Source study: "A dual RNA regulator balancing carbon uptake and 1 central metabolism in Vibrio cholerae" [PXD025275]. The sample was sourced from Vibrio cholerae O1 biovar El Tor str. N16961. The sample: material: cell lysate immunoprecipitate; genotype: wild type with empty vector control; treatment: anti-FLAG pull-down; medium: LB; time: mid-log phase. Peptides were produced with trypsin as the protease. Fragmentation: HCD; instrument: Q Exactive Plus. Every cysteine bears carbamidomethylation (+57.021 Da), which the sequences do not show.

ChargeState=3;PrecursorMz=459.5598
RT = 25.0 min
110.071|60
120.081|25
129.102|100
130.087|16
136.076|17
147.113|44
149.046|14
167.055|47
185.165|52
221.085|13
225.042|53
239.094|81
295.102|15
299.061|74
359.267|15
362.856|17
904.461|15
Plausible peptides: no peptide assigned
Neutral mass: 1375.658 Da